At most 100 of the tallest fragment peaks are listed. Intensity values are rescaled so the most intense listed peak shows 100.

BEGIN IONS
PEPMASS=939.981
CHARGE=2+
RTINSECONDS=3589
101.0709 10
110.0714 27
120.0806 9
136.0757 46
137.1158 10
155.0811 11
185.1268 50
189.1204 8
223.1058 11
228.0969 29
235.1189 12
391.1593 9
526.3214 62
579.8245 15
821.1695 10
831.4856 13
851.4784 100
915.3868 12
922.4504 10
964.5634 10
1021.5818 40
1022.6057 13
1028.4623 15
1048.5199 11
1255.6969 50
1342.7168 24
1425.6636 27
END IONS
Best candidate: GTSYQSPHGIPIDLLDR[+10.0083]
Confidence: 99%
Modified residues: a heavy SILAC label on R17
Calculated mass: 1877.9511 Da
Matched intensity: 80%
Backbone bonds with an ion: 8 of 16
From protein: RuvB-like 2 (RUVBL2, Q9Y230)
Protein positions: 337-353
Taxon: Homo sapiens
Neutral mass: 1877.947 Da
Matched peaks:
- y1, 185.1268
- y4, 526.3214
- y7, 851.4784
- y8, 964.5634
- y9, 1021.5818
- y10++, 579.8245
- y11, 1255.6969
- y12, 1342.7168
- b9, 915.3868
- b10, 1028.4623
- b3-H2O, 228.0969
- b4-H2O, 391.1593
- int. PH, 235.1189
- Q immonium, 101.0709
- H immonium, 110.0714
- Y immonium, 136.0757

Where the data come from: Taxonomy: Homo sapiens. The protease here was trypsin. The spectra come from Q Exactive, and fragmentation was by HCD.